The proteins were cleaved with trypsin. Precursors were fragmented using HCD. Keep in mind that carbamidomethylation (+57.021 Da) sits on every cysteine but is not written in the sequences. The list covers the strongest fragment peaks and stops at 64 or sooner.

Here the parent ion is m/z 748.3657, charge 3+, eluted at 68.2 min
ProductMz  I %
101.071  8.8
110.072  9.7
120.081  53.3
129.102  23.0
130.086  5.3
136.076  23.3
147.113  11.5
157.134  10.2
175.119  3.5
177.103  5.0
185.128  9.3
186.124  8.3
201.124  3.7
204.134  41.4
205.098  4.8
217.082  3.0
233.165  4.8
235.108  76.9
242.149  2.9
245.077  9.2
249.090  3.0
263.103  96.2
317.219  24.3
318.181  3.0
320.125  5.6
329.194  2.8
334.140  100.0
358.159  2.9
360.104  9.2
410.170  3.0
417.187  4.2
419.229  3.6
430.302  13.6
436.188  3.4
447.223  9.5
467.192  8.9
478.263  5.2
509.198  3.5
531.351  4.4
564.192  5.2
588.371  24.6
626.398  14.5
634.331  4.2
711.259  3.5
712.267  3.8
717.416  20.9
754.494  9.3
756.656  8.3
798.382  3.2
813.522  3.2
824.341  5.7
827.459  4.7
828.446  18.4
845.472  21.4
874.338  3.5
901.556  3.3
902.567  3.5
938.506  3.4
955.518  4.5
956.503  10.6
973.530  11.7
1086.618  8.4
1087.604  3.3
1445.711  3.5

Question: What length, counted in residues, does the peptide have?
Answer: 20 residues.

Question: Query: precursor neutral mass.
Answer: First m/z − 1.00728, then × 3: 2242.075 Da.

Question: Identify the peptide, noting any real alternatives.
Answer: DFAIFGFDEDLQQEGTLLGK
Match confidence: confident, 99%
Runners-up: none in contention

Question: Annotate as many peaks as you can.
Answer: 147.113 -> y1; 204.134 -> y2; 317.219 -> y3; 430.302 -> y4; 531.351 -> y5; 588.371 -> y6; 717.416 -> y7; 845.472 -> y8; 973.530 -> y9; 1086.618 -> y10; 1445.711 -> y13; 263.103 -> b2; 334.140 -> b3; 447.223 -> b4; 798.382 -> b7; 129.102 -> y1-H2O; 130.086 -> y1-NH3; 186.124 -> y2-H2O; 827.459 -> y8-H2O; 828.446 -> y8-NH3; 955.518 -> y9-H2O; 956.503 -> y9-NH3; 478.263 -> y9-H2O++; 235.108 -> a2; 419.229 -> a4; 157.134 -> int. AI-CO; 177.103 -> int. FG-CO; 185.128 -> int. AI; 205.098 -> int. FG; 217.082 -> int. DE-CO; 242.149 -> int. LQ; 245.077 -> int. DE; 318.181 -> int. IFG; 320.125 -> int. GFD; 358.159 -> int. EDL; 360.104 -> int. DED; 467.192 -> int. FGFD; 101.071 -> imm Q; 120.081 -> imm F

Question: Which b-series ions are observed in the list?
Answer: b2, b3, b4 and b7.